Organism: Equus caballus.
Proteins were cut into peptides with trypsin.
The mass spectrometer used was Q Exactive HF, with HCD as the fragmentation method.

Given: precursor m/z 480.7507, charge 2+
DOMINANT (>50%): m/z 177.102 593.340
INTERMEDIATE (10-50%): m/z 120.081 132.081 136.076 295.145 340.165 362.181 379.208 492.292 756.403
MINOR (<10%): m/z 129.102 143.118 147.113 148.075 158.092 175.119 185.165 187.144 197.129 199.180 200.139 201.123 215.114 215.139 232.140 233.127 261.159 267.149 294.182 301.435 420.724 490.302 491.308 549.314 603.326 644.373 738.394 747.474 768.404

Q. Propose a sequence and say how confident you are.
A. [+57.0215]-FYTLFGR 0.90

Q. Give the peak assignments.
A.
* 177.102 = a1
* 593.340 = y5
* 340.165 = a2
* 756.403 = y6
* 120.081 = imm(F)
* 492.292 = y4
* 136.076 = imm(Y)
* 379.208 = y3
* 362.181 = y3-NH3
* 215.139 = internal-TL
* 175.119 = y1
* 738.394 = y6-H2O
* 158.092 = y1-NH3
* 197.129 = internal-TL-H2O
* 232.140 = y2
* 215.114 = y2-NH3
* 187.144 = internal-TL-CO
* 261.159 = internal-LF

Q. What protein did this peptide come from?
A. Bifunctional glutamate/proline--tRNA ligase (EPRS1, A0A3Q2LSB2), residues 1511 to 1517.

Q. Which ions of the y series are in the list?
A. y1, y2, y3, y4, y5 and y6.

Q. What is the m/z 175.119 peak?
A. m/z 175.119: y1, the last residue (R), charge 1+.

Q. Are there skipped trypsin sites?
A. There are none.